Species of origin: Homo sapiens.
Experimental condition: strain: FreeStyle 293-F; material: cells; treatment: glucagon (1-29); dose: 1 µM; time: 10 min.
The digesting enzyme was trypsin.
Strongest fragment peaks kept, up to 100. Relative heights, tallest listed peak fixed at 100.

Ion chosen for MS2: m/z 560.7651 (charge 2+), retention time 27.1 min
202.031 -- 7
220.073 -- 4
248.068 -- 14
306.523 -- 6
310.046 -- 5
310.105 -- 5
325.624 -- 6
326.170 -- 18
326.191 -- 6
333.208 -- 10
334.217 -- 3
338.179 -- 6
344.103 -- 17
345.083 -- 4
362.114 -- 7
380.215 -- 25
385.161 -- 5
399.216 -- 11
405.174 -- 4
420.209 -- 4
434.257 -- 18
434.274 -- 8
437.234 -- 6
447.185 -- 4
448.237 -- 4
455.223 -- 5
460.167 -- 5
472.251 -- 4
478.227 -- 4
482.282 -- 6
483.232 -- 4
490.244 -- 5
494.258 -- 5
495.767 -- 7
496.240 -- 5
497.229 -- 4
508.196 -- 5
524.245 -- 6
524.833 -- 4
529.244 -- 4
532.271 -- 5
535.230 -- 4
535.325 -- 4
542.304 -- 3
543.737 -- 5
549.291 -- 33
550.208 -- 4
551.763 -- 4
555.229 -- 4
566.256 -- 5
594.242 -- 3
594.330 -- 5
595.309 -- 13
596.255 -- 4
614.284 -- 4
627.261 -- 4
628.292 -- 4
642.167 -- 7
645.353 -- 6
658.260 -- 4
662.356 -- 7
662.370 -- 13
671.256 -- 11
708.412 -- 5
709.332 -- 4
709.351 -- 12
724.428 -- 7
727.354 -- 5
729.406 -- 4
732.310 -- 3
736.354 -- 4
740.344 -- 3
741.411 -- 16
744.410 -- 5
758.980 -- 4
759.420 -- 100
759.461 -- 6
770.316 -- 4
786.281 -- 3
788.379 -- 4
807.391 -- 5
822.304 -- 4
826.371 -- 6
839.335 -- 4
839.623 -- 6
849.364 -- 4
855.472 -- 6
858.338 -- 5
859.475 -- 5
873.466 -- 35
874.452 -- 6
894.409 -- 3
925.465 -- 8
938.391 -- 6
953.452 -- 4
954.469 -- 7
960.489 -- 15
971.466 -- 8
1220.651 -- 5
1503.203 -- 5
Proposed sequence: C[+57.0215]SNPLDTSVK
Posterior probability: 99%
Theoretical neutral mass: 1119.5230 Da
Intensity explained: 47%
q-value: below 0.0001
Protein match: CTP synthase 1 (CTPS1, P17812)
Annotated peaks: a2 220.073 | b2 248.068 | PLD internal 326.170 | y3 333.208 | b3-H2O 344.103 | b3-NH3 345.083 | b3 362.114 | y7++ 380.215 | y4 434.257 | y8++ 437.234 | y5-NH3 532.271 | y5 549.291 | p-H2O++ 551.763 | b5-NH3 555.229 | y6-NH3 645.353 | y6 662.370 | y7-H2O 741.411 | y7 759.420 | b7-H2O 770.316 | b8-NH3 858.338 | y8 873.466 | y9 960.489